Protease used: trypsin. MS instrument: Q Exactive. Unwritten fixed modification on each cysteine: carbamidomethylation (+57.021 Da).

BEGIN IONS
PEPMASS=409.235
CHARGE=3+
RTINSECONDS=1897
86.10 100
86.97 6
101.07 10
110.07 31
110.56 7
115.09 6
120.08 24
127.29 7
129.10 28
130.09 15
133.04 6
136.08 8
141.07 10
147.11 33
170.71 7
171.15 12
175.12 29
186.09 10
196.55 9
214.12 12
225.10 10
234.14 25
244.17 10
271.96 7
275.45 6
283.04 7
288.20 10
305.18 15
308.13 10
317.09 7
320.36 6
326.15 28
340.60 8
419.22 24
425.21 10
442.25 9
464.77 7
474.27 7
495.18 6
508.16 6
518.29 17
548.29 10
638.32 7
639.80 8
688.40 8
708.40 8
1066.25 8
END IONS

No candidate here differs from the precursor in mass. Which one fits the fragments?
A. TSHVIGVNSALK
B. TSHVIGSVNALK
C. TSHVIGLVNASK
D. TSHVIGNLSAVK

C, which is TSHVIGLVNASK.

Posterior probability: 0.99
Fragment assignments: 147.11 (y1) | 234.14 (y2) | 305.18 (y3) | 419.22 (y4) | 518.29 (y5) | 688.40 (y7) | 326.15 (b3) | 425.21 (b4) | 708.40 (b7) | 129.10 (y1-H2O) | 130.09 (y1-NH3) | 308.13 (b3-H2O) | 186.09 (internal NA) | 214.12 (internal VN) | 225.10 (internal SH) | 86.10 (imm. L/I) | 110.07 (imm. H)